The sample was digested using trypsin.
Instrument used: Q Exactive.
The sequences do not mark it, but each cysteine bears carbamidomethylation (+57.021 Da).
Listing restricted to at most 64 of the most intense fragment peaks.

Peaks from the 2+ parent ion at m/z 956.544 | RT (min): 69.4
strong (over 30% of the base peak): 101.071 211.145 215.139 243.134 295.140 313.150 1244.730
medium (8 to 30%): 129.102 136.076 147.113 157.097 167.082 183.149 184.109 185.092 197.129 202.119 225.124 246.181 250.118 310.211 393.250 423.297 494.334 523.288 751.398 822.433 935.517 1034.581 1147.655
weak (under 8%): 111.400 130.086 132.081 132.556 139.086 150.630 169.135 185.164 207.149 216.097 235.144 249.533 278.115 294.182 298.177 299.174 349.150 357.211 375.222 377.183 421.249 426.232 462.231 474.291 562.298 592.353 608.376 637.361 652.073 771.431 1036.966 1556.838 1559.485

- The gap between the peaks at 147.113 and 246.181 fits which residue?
  They sit 99.068 apart, and that matches valine (V) (residue mass 99.068).

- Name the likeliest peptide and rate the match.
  {"ELLPSQPIVLANYVEVK": 0.99}

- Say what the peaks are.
  y1 (147.113); y2 (246.181); y3 (375.222); y4 (474.291); y6 (751.398); y7 (822.433); y8 (935.517); y9 (1034.581); y11 (1244.730); b2 (243.134); y1-18 (129.102); y1-17 (130.086); y3-18 (357.211); b2-18 (225.124); a2 (215.139); internal PS-28 (157.097); internal PS-18 (167.082); internal LP-28 (183.149); internal PS (185.092); internal LP (211.145); internal SQ (216.097); internal NY-28 (250.118); internal NY (278.115); internal PSQ-18 (295.140); internal LPS (298.177); internal PIV (310.211); internal PSQ (313.150); internal ANY (349.150); internal NYV (377.183); internal PIVL (423.297); internal LPSQ (426.232); internal LANY (462.231); internal PIVLA (494.334); internal PSQPI (523.288); internal PIVLAN (608.376); imm. Q (101.071); imm. Y (136.076)

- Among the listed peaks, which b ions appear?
  b2.

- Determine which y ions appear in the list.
  y1, y2, y3, y4, y6, y7, y8, y9 and y11.

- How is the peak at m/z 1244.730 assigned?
  That's y11 at m/z 1244.730, in other words the last 11 residues (PIVLANYVEVK), charge 1+.